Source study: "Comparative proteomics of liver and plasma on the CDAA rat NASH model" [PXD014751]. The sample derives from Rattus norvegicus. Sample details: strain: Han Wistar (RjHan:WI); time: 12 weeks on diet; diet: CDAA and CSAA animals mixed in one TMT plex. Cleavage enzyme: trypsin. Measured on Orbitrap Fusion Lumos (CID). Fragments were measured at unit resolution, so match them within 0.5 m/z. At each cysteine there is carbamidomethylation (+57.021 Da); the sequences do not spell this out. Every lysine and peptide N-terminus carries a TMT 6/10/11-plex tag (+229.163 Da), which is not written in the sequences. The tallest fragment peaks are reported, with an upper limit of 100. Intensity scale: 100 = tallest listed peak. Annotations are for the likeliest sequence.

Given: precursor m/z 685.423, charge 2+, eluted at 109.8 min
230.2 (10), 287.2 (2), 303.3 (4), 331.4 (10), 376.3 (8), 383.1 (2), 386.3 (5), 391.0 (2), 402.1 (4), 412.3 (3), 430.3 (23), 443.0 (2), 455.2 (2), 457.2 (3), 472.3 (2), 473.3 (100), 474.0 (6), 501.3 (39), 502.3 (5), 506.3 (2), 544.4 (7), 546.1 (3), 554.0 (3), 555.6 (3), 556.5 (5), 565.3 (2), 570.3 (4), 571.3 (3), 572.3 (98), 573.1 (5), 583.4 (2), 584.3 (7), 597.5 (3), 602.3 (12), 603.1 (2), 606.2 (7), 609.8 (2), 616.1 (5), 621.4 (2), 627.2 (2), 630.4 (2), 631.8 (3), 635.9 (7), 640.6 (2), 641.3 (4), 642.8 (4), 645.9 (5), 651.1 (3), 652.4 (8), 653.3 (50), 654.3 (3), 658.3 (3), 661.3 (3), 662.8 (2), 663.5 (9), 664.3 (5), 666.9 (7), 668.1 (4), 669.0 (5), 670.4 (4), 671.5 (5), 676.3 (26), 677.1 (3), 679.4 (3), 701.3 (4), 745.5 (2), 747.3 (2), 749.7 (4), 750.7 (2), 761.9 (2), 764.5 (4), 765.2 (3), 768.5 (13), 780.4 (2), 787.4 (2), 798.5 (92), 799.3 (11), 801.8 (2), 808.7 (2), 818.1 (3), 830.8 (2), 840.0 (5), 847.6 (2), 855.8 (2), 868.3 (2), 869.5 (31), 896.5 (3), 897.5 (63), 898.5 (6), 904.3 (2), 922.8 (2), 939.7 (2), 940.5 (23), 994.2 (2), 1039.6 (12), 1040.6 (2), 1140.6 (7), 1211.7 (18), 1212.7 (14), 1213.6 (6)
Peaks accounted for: 331.4 [b1], 376.3 [y1], 412.3 [b2-18], 430.3 [b2], 473.3 [y2 or a3], 501.3 [b3], 502.3 [b3 isotope], 544.4 [a4], 572.3 [b4], 573.1 [b4 isotope], 584.3 [y3-18], 602.3 [y3], 603.1 [y3 isotope], 676.3 [precursor-18^2], 701.3 [y4], 768.5 [b6], 780.4 [y5-18], 798.5 [y5], 799.3 [y5 isotope], 869.5 [y6], 897.5 [b7], 898.5 [b7 isotope], 940.5 [y7], 1039.6 [y8], 1040.6 [y8 isotope]
Proposed peptide: TVAAPVEPK - 99%
Intensity explained: 65%
Bonds covered: 8 of 8
From protein: Peptide deformylase (Pdf, F1LVY9)
Precursor neutral mass: 1368.831 Da
Order not fixed by the main ion series: none